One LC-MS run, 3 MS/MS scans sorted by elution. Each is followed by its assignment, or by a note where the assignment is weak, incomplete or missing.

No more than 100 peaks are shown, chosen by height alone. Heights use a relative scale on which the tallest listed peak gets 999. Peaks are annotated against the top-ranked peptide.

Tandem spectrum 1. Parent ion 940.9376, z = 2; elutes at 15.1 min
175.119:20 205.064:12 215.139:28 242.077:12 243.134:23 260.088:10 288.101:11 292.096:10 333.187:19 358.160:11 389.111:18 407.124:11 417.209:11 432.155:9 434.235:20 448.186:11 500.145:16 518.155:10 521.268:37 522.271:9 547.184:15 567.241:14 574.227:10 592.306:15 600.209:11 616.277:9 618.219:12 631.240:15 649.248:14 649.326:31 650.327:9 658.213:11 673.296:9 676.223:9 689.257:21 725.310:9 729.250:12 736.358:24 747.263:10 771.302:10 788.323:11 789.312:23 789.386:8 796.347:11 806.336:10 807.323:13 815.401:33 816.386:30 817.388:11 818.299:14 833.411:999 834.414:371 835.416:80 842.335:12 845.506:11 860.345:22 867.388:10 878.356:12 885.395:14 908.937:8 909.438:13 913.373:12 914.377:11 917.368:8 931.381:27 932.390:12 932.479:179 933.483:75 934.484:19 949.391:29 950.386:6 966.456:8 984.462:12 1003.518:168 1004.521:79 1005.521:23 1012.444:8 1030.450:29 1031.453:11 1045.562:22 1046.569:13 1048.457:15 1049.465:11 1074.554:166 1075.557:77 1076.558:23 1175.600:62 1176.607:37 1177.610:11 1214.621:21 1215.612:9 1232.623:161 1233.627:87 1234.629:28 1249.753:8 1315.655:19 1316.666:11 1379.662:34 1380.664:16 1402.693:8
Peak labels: 175.12 [y1 +R]; 333.19 [y3 +GT]; 434.24 [y4 +T]; 521.27 [y5 +S]; 592.31 [y6 +A]; 649.33 [y7 +G]; 736.36 [y8 +S]; 833.41 [y9 +P]; 932.48 [y10 +V]; 1003.52 [y11 +A]; 1074.55 [y12 +A]; 1175.60 [y13 +T]; 1232.62 [y14 +G]; 1379.66 [y15 +M[+15.9949]]; 243.13 [b2 +LE]; 358.16 [b3 +D]; 649.25 [b6 +GSM[+15.9949]]; 807.32 [b8 +GT]; 878.36 [b9 +A]; 949.39 [b10 +A]; 1048.46 [b11 +V]; 417.21 [y4-NH3]; 815.40 [y9-H2O]; 816.39 [y9-NH3]; 1214.62 [y14-H2O]; 1315.66 [y15-CH4SO]; 1402.69 [y16-CH4SO]; 631.24 [b6-H2O]; 789.31 [b8-H2O]; 860.35 [b9-H2O]; 885.40 [b10-CH4SO]; 931.38 [b10-H2O]; 984.46 [b11-CH4SO]; 1030.45 [b11-H2O]; 215.14 [a2]; 908.94 [precursor-CH4SO^2+]; 205.06 [internal-M[+15.9949]G]; 242.08 [internal-DGS-H2O]; 260.09 [internal-DGS]; 292.10 [internal-GSM[+15.9949]]; 407.12 [internal-DGSM[+15.9949]]; 522.27 [y5 M+1]; 650.33 [y7 M+1]; 817.39 [y9-NH3 M+1]; 834.41 [y9 M+1]; 835.42 [y9 M+2]; 909.44 [precursor-CH4SO^2+ M+1]; 932.39 [b10-H2O M+1]; 933.48 [y10 M+1]; 934.48 [y10 M+2]; 1004.52 [y11 M+1]; 1005.52 [y11 M+2]; 1031.45 [b11-H2O M+1]; 1049.47 [b11 M+1]; 1075.56 [y12 M+1]; 1076.56 [y12 M+2]; 1176.61 [y13 M+1]; 1177.61 [y13 M+2]; 1233.63 [y14 M+1]; 1234.63 [y14 M+2]; 1316.67 [y15-CH4SO M+1]; 1380.66 [y15 M+1]
Peptide call: LEDGSM[+15.9949]GTAAVPSGASTGTR
ID confidence: 99%

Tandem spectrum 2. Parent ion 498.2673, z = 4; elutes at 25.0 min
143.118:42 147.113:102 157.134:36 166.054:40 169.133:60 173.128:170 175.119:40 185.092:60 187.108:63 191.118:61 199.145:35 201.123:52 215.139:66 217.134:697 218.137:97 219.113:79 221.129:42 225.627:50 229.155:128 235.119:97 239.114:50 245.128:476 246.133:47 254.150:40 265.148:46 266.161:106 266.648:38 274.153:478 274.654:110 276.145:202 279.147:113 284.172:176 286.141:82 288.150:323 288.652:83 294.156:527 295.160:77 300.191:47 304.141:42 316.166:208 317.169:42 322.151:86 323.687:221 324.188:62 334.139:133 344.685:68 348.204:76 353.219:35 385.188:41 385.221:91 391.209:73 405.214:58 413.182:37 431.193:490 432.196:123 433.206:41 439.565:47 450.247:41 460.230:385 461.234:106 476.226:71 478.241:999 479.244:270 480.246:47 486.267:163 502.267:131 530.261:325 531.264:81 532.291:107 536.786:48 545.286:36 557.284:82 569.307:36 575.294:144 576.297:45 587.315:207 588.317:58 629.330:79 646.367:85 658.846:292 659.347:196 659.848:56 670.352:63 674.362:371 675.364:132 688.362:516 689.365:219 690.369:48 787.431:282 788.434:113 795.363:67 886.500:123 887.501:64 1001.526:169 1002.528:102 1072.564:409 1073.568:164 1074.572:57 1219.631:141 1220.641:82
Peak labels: 147.11 [y1 +K]; 284.17 [y2 +H]; 385.22 [y3 +T]; 486.27 [y4 +T]; 587.32 [y5 +T]; 688.36 [y6 +T]; 344.69 [y6^2+]; 787.43 [y7 +V]; 886.50 [y8 +V]; 1001.53 [y9 +D]; 1072.56 [y10 +A]; 536.79 [y10^2+]; 1219.63 [y11 +F]; 658.85 [y12^2+ +P]; 439.57 [y12^3+]; 294.16 [b3 +GVH]; 391.21 [b4 +P]; 478.24 [b5 +S]; 575.29 [b6 +P]; 288.15 [b6^2+]; 674.36 [b7 +V]; 569.31 [y5-H2O]; 670.35 [y6-H2O]; 276.15 [b3-H2O]; 460.23 [b5-H2O]; 557.28 [b6-H2O]; 279.15 [b6-H2O^2+]; 266.16 [a3]; 450.25 [a5]; 646.37 [a7]; 173.13 [internal-VT-CO]; 185.09 [internal-PS]; 191.12 [internal-FA-CO]; 199.15 [internal-VV]; 201.12 [internal-VT]; 217.13 [internal-PF-CO]; 219.11 [internal-FA]; 235.12 [internal-HP]; 239.11 [internal-TH]; 245.13 [internal-PF]; 286.14 [internal-ADV]; 300.19 [internal-VVT]; 304.14 [internal-HPS-H2O]; 316.17 [internal-PFA]; 322.15 [internal-HPS]; 334.14 [internal-FAD]; 431.19 [internal-PFAD]; 433.21 [internal-FADV]; 530.26 [internal-PFADV]; 629.33 [internal-PFADVV]; 218.14 [internal-PF-CO M+1]; 246.13 [internal-PF M+1]; 288.65 [b6^2+ M+1]; 295.16 [b3 M+1]; 317.17 [internal-PFA M+1]; 432.20 [internal-PFAD M+1]; 461.23 [b5-H2O M+1]; 479.24 [b5 M+1]; 480.25 [b5 M+2]; 531.26 [internal-PFADV M+1]; 576.30 [b6 M+1]; 588.32 [y5 M+1]; 659.35 [y12^2+ M+1]; 659.85 [y12^2+ M+2]; 675.36 [b7 M+1]; 689.37 [y6 M+1]; 690.37 [y6 M+2]; 788.43 [y7 M+1]; 887.50 [y8 M+1]; 1002.53 [y9 M+1]; 1073.57 [y10 M+1]; 1074.57 [y10 M+2]; 1220.64 [y11 M+1]
Peptide call: GVHPSPVPFADVVTTTTHK
ID confidence: 99%

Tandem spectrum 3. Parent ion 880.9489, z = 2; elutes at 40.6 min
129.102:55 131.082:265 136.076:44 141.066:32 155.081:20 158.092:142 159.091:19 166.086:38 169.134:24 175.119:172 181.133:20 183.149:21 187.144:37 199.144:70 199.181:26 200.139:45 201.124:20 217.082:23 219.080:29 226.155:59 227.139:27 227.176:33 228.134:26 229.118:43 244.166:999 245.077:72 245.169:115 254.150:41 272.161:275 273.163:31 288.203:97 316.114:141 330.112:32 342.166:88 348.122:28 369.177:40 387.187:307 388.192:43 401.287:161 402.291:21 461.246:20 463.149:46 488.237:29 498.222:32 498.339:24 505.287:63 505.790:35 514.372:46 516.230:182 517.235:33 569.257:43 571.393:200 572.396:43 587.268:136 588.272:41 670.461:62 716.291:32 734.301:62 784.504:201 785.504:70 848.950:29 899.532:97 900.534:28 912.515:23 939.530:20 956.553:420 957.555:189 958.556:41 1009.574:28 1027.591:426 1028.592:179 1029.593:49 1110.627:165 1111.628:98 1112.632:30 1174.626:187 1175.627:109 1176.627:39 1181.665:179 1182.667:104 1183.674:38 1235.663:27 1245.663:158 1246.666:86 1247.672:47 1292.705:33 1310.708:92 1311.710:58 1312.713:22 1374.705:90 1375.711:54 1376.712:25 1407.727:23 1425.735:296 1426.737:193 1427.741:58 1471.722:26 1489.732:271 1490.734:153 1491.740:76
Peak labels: 175.12 [y1 +R]; 288.20 [y2 +L]; 401.29 [y3 +L]; 514.37 [y4 +L]; 571.39 [y5 +G]; 670.46 [y6 +V]; 784.50 [y7 +N]; 899.53 [y8 +D]; 956.55 [y9 +G]; 1027.59 [y10 +A]; 1174.63 [y11 +M[+15.9949]]; 1245.66 [y12 +A]; 1374.71 [y13 +E]; 1489.73 [y14 +D]; 272.16 [b2 +[+57.0215]-TL]; 387.19 [b3 +D]; 516.23 [b4 +E]; 587.27 [b5 +A]; 734.30 [b6 +M[+15.9949]]; 158.09 [y1-NH3]; 939.53 [y9-NH3]; 1009.57 [y10-H2O]; 1110.63 [y11-CH4SO]; 1181.67 [y12-CH4SO]; 1310.71 [y13-CH4SO]; 1425.74 [y14-CH4SO]; 1471.72 [y14-H2O]; 254.15 [b2-H2O]; 369.18 [b3-H2O]; 498.22 [b4-H2O]; 569.26 [b5-H2O]; 716.29 [b6-H2O]; 131.08 [a1]; 244.17 [a2]; 488.24 [a4]; 848.95 [precursor-CH4SO^2+]; 199.18 [internal-LL-CO]; 201.12 [internal-LD-CO]; 217.08 [internal-DE-CO]; 219.08 [internal-AM[+15.9949]]; 227.18 [internal-LL]; 229.12 [internal-LD]; 245.08 [internal-DE]; 316.11 [internal-DEA]; 330.11 [internal-EAM[+15.9949]-H2O]; 348.12 [internal-EAM[+15.9949]]; 463.15 [internal-DEAM[+15.9949]]; 245.17 [a2 M+1]; 273.16 [b2 M+1]; 388.19 [b3 M+1]; 402.29 [y3 M+1]; 517.24 [b4 M+1]; 572.40 [y5 M+1]; 588.27 [b5 M+1]; 785.50 [y7 M+1]; 900.53 [y8 M+1]; 957.56 [y9 M+1]; 958.56 [y9 M+2]; 1028.59 [y10 M+1]; 1029.59 [y10 M+2]; 1111.63 [y11-CH4SO M+1]; 1112.63 [y11-CH4SO M+2]; 1175.63 [y11 M+1]; 1176.63 [y11 M+2]; 1182.67 [y12-CH4SO M+1]; 1183.67 [y12-CH4SO M+2]; 1246.67 [y12 M+1]; 1247.67 [y12 M+2]; 1311.71 [y13-CH4SO M+1]; 1312.71 [y13-CH4SO M+2]; 1375.71 [y13 M+1]; 1376.71 [y13 M+2]; 1426.74 [y14-CH4SO M+1]; 1427.74 [y14-CH4SO M+2]; 1490.73 [y14 M+1]; 1491.74 [y14 M+2]
Peptide call: [+57.0215]-TLDEAM[+15.9949]AGDNVGLLLR
ID confidence: 55%

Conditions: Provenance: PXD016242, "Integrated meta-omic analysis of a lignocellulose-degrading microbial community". Recorded for this sample: organism: SEM1b microbial consortium (Ruminiclostridium thermocellum, Coprothermobacter proteolyticus, Methanothermobacter thermautotrophicus and others); material: cells from culture; medium: spruce cellulose medium; time: 38 h. Digestion was done with trypsin. Peptides were fragmented with HCD and the spectra were recorded on Q Exactive.